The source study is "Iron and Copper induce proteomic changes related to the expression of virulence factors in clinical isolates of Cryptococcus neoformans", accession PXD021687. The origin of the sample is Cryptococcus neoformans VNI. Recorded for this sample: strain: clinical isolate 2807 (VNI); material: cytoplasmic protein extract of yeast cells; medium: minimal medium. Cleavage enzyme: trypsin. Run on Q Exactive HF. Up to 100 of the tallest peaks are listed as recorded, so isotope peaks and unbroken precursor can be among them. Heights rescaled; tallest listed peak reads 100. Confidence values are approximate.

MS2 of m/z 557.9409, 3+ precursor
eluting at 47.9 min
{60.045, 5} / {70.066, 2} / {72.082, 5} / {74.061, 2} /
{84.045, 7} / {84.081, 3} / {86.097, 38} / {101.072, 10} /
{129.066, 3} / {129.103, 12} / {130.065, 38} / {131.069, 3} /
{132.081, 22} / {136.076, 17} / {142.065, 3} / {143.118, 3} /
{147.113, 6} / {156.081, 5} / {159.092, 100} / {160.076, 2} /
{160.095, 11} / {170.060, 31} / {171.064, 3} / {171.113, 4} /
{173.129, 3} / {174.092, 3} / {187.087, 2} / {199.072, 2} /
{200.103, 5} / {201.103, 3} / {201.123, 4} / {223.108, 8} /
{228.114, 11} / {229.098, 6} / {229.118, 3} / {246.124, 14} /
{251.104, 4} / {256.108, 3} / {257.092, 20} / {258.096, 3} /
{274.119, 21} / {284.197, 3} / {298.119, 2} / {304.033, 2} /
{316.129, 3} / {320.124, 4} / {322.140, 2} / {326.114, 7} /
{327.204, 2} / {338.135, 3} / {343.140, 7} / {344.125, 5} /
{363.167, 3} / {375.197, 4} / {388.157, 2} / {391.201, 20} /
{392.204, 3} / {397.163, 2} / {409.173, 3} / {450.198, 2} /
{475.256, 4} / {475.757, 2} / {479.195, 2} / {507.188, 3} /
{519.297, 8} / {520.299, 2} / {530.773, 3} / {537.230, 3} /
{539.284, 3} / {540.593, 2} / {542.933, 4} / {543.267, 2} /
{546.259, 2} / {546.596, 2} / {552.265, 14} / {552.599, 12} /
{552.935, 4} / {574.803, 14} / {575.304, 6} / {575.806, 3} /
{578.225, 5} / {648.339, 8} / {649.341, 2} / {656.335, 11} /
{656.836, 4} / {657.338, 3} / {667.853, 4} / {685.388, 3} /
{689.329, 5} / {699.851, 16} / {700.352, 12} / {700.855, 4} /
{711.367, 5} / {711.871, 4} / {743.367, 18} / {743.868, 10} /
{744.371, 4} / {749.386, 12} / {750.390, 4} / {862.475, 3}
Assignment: WSSYAQSLTEKPM[+15.9949]K [0.99]
Mods: oxidation on M13
Calculated mass: 1670.7974 Da
Mass error: +2.1 ppm
Intensity explained: 70%
Bonds covered: 12 of 13
Protein match: 5-methyltetrahydropteroyltriglutamate--homocysteine S-methyltransferase (CNAG_01890, J9VXF1)
Location: 544-557
Taxon: Cryptococcus neoformans
Fragment ions: 159.092 (immonium W); 86.097 (immonium L/I); 274.119 (b2); 391.201 (y3); 743.367 (y13^2); 136.076 (immonium Y); 699.851 (y12^2); 552.265 (p-NH3^3); 574.803 (y10^2); 246.124 (a2); 749.386 (y6); 552.599 (p-NH3^3 iso1); 129.103 (y1-H2O); 700.352 (y12^2 iso1); 656.335 (y11^2); 160.095 (immonium W iso1); 101.072 (immonium Q); 743.868 (y13^2 iso1); 519.297 (y4); 223.108 (int SY-CO); 648.339 (y5); 343.140 (b3-H2O); 84.045 (immonium E-H2O); 147.113 (y1); 575.304 (y10^2 iso1); 200.103 (int AQ); 60.045 (immonium S); 711.367 (y13-CH4SO^2); 375.197 (y6^2); 744.371 (y13^2 iso2); 667.853 (y12-CH4SO^2); 475.256 (y8^2); 711.871 (y13-CH4SO^2 iso1); 251.104 (int SY); 656.836 (y11^2 iso1); 700.855 (y12^2 iso2); 201.123 (int SL); 320.124 (int SSY-H2O); 750.390 (y6 iso1); 552.935 (p-NH3^3 iso2); 409.173 (int SSYA); 363.167 (int YAQ); 84.081 (immonium K-NH3); 530.773 (y9-NH3^2); 539.284 (y9^2); 338.135 (int SSY); 173.129 (int SL-CO); 256.108 (b2-H2O); 392.204 (y3 iso1); 685.388 (y6-CH4SO); 575.806 (y10^2 iso2); 657.338 (y11^2 iso2); 862.475 (y7); 327.204 (y3-CH4SO); 322.140 (int SYA); 70.066 (immonium P); 74.061 (y1^2); 649.341 (y5 iso1); 450.198 (int SYAQ); 520.299 (y4 iso1); 475.757 (y8^2 iso1)